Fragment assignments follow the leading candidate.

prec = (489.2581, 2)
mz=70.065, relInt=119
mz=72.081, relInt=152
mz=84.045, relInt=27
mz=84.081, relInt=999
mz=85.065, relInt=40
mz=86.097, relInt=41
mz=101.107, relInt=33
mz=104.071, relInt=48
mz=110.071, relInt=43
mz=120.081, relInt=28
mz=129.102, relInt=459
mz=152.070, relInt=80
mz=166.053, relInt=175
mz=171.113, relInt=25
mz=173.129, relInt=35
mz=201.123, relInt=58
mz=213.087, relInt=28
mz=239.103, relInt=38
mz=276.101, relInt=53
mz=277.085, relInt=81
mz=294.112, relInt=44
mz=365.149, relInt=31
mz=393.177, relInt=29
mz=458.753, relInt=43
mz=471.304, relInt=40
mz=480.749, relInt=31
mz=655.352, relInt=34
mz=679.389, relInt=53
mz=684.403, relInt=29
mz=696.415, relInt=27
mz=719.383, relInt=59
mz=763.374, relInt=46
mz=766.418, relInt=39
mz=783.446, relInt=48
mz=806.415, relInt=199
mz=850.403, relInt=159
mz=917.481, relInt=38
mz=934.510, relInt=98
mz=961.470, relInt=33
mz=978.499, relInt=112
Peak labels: y1 +M(ox) 166.053; y2 +Q 294.112; y3 +A 365.149; b2 +VT 201.123; b7 684.403; y2-H2O 276.101; y2-NH3 277.085; a2 173.129; p-NH3++ 480.749; immonium V 72.081; immonium Q-NH3 84.045; immonium K-NH3 84.081; immonium L/I 86.097; immonium K 101.107
Peptide matches:
  VTKGNIAQM(ox) (confident, 98%)
Modifications: oxidation on M9 | Molecular formula: C40H72N12O14S | Precursor mass error: +0.5 ppm | Intensity explained: 48% | Cleavages seen: 4 of 8 | Source protein: Periodic tryptophan protein 2 homolog (PWP2, Q15269) | Neutral mass: 976.502 Da | Order taken from the database: V1-T2, K3-I6

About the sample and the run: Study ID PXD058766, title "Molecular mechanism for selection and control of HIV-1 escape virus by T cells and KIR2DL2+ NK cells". The study covers Homo sapiens and Human immunodeficiency virus 1. The sample: strain: CD4.221-C*12:02; material: B lymphoblastoid cells; treatment: HIV-1 NL4-3 PolV472A infection; genotype: virus Pol V472A mutant; time: 3 days post infection; extract: HLA class I peptides (W6/32 immunoprecipitation); fraction: odd fraction pool. Measurement was carried out with no protease digestion. Instrument for these spectra: Q Exactive HF.